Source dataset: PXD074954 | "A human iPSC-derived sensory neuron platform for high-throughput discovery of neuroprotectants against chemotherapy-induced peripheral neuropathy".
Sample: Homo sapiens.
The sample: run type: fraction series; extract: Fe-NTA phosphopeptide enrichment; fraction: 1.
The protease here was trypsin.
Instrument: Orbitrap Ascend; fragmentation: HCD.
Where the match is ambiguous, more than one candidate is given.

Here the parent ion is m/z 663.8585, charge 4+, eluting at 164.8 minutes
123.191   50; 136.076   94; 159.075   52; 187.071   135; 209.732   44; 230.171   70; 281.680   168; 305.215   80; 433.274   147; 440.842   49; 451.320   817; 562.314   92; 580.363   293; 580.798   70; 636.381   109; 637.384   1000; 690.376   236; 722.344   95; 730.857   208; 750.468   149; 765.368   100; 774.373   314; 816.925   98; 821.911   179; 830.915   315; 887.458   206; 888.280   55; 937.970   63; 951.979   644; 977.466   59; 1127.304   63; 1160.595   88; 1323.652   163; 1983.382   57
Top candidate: (tmtpro)-QEQIDNQYHSLLELGEK(tmtpro), probability 0.99
PTMs: a TMTpro tag on the N-terminus and a TMTpro tag on K17
Error: -0.1 ppm
Intensity explained: 88%
Bond coverage: 13 of 16
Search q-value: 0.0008
Protein: Isoform 3 of Spectrin alpha chain, non-erythrocytic 1 (SPTAN1, Q13813-3)
Protein positions: 1046-1062
Organism: Homo sapiens
Annotation: 637.384 [y3]; 451.320 [y1]; 951.979 [b13(2+)]; 830.915 [b11(2+)]; 774.373 [b10(2+)]; 580.363 [y2]; 690.376 [b3]; 730.857 [b9(2+)]; 887.458 [b12(2+)]; 821.911 [b11-H2O(2+)]; 281.680 [y2-H2O(2+)]; 1323.652 [b8]; 750.468 [y4]; 433.274 [b1]; 187.071 [int(GE)]; 765.368 [b10-H2O(2+)]; 722.344 [b9-NH3(2+)]; 136.076 [Imm-Y]; 562.314 [b2]; 1160.595 [b7]; 305.215 [whole tag]; 159.075 [int(GE-CO)]